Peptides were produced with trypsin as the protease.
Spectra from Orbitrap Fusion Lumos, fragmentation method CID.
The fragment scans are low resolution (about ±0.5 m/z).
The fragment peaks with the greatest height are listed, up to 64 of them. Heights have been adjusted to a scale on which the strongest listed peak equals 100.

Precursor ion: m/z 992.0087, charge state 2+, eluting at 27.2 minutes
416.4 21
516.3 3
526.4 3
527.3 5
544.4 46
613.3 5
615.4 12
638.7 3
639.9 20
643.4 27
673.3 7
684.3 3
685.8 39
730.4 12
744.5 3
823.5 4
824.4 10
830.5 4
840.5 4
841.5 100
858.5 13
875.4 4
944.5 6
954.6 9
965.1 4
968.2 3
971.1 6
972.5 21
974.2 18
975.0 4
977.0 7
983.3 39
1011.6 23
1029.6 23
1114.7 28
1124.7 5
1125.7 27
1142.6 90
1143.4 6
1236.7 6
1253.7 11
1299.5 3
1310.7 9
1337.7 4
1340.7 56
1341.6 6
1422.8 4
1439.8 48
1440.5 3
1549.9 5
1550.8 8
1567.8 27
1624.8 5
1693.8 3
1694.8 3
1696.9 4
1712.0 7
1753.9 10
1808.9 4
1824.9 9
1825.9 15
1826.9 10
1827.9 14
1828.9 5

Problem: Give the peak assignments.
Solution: y4 or b2 at 416.4, a3 at 516.3, y5 or b3 at 544.4, a4 at 615.4, b4 at 643.4, y6 at 673.3, b5 at 730.4, y7 at 744.5, y8-H2O at 823.5, y8-NH3 at 824.4, a6 at 830.5, b6-H2O at 840.5, y8 at 841.5, b6 at 858.5, a7 at 944.5, y9 at 954.6, b7 at 972.5, prec-H2O^2 at 983.3, y10 at 1011.6, b8 at 1029.6, a9 at 1114.7, b9-H2O at 1124.7, y11 at 1125.7, b9 at 1142.6, b9 isotope at 1143.4, y12-NH3 at 1236.7, y12 at 1253.7, b11 at 1310.7, y13 at 1340.7, y13 isotope at 1341.6, y14 at 1439.8, b13-NH3 or y15-NH3 at 1550.8, y15 or b13 at 1567.8, b14 at 1624.8, b15-H2O at 1693.8, b15-H2O isotope at 1694.8, y16 at 1696.9, b15 at 1712.0, b16 at 1808.9

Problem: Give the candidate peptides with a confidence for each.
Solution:
  [TMT6plex]-GEQVSQNGLPAEQGSPR: 0.99